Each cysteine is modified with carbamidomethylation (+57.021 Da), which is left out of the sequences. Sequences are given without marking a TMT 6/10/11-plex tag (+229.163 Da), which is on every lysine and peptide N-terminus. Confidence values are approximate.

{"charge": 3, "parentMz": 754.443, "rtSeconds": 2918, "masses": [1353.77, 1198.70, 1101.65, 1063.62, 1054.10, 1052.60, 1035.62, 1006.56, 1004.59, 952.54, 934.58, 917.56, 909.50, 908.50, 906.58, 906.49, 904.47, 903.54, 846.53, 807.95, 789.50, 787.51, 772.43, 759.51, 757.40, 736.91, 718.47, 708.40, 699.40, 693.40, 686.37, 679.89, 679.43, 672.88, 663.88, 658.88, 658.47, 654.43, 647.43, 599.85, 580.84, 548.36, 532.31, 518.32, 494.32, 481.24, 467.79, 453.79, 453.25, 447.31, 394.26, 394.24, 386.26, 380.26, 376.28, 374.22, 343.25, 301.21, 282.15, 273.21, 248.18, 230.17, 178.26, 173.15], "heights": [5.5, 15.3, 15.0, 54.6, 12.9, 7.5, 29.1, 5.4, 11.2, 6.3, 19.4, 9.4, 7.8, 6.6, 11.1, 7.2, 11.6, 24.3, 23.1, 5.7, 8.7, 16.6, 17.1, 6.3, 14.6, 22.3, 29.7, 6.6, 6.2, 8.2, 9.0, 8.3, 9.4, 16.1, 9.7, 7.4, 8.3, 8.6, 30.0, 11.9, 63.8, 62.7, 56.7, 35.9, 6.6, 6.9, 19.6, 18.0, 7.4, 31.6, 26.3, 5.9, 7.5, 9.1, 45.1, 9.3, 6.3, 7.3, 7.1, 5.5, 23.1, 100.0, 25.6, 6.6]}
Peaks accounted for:
ion	m/z
y(1)+	376.28
y(2)+	447.31
y(3)+	548.36
y(4)+	647.43
y(5)+	718.47
y(6)+	789.50
y(7)+	846.53
y(8)+	917.56
y(9)+	1004.59
y(10)+	1101.65
y(11)+	1198.70
y(11)++	599.85
b(1)+	301.21
b(2)+	658.47
b(3)+	787.51
b(3)++	394.26
b(4)+	934.58
b(4)++	467.79
b(5)+	1063.62
b(5)++	532.31
b(6)++	580.84
b(8)++	672.88
b(9)++	708.40
b(10)++	736.91
b(11)++	772.43
b(12)++	807.95
b(8)-H2O++	663.88
b(9)-H2O++	699.40
a(1)+	273.21
a(3)+	759.51
a(4)+	906.58
a(5)+	1035.62
int(PPS)	282.15
int(PPSAGA)	481.24
whole tag	230.17
Candidate peptides:
#1 AKEFEPPSAGAAVTAK (99%)
Elemental formula: C94[13C]12H172N21[15N]3O29 | Explained intensity: 72% | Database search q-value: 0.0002 | Precursor neutral mass: 2260.307 Da

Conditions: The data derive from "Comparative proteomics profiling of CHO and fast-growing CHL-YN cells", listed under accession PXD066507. Sample origin: Cricetulus griseus. RIPA lysis, DTT/iodoacetamide, SP3 cleanup, on-bead trypsin digestion, TMT10plex labelling, pooling, basic reversed-phase fractionation into 24 fractions; nanoLC C18 90 min gradient, Orbitrap Fusion Lumos, data-dependent top-15 HCD MS2. Recorded for this sample: tmt channels: CHO-K1-IgG cells, CHL-YN-IgG cells, lung tissue (triplicates); fraction: 12. Digestion protease: trypsin. MS2 spectra: HCD, acquired on Orbitrap Fusion Lumos.